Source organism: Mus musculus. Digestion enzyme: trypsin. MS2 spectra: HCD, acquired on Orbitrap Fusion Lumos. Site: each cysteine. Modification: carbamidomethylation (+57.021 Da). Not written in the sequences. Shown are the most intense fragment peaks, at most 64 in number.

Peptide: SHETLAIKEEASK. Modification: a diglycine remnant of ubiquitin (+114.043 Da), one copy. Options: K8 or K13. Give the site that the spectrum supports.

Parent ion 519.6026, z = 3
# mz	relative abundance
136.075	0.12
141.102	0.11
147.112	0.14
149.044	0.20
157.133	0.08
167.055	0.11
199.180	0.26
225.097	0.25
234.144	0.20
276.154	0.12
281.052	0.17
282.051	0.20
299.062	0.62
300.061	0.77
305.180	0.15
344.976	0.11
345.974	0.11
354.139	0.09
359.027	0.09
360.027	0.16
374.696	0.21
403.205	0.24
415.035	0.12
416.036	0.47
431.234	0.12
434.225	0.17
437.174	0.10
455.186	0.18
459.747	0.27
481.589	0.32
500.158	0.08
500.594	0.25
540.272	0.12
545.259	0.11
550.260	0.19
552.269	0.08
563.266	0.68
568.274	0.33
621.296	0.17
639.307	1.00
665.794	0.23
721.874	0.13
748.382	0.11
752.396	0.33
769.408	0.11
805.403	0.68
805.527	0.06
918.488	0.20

The site turns out to be K8: SHETLAIK(gg)EEASK. y2 at 234.144, y4 at 434.225 and y5 at 563.266: consistent with K8, not with K13.

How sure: 0.99
Labelled peaks:
m/z 147.112: y1
m/z 225.097: b2
m/z 234.144: y2
m/z 305.180: y3
m/z 354.139: b3
m/z 403.205: y6++
m/z 434.225: y4
m/z 437.174: b4-H2O
m/z 455.186: b4
m/z 459.747: y7++
m/z 540.272: a5
m/z 545.259: y5-H2O
m/z 550.260: b5-H2O
m/z 563.266: y5
m/z 568.274: b5
m/z 621.296: b6-H2O
m/z 639.307: b6
m/z 752.396: b7
m/z 805.403: y6
m/z 918.488: y7